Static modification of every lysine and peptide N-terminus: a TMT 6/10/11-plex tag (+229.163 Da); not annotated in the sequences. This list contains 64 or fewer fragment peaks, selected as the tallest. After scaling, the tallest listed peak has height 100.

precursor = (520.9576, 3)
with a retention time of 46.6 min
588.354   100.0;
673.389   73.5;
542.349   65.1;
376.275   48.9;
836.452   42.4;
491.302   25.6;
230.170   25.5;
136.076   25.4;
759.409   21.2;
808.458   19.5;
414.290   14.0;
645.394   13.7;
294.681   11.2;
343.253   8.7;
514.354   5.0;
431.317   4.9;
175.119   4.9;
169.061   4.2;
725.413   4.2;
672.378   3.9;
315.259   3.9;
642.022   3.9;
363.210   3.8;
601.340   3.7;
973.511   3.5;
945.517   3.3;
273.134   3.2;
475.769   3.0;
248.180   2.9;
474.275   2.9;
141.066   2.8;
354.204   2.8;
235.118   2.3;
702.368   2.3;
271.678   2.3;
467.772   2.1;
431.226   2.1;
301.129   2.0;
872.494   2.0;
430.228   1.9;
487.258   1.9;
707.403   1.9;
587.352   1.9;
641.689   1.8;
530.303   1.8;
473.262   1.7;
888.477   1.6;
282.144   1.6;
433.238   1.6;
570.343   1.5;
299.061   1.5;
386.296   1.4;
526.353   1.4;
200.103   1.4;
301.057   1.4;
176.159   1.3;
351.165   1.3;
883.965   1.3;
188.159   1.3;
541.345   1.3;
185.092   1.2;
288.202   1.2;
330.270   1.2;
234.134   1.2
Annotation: 376.275: y1 | 491.302: y2 | 588.354: y3 | 294.681: y3^2 | 725.413: y4 | 363.210: y4^2 | 888.477: y5 | 343.253: b1 | 414.290: b2 | 542.349: b3 | 673.389: b4 | 836.452: b5 | 973.511: b6 | 487.258: b6^2 | 474.275: y2-NH3 | 570.343: y3-H2O | 707.403: y4-H2O | 354.204: y4-H2O^2 | 315.259: a1 | 386.296: a2 | 514.354: a3 | 645.394: a4 | 808.458: a5 | 945.517: a6 | 200.103: internal-AQ | 235.118: internal-HP | 273.134: internal-YH-CO | 301.129: internal-YH | 136.076: imm(Y) | 230.170: tag ion
Peptide matches:
- LAQMYHPDK	0.99
Elemental formula: C65[13C]8H115N15[15N]2O18S | Monoisotopic mass: 1559.8536 Da | Neutral mass: 1559.851 Da | Order not fixed by the main ion series: none

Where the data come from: This sample is of Drosophila melanogaster origin. Conditions of this sample: run type: fraction series; strain: w1118; material: thorax (skeletal muscle), male; mixed conditions: age 1 week and 8 weeks; fraction: 2. The protein sample was treated with trypsin for digestion. The measurements used Orbitrap Fusion as the mass spectrometer and HCD for fragmentation.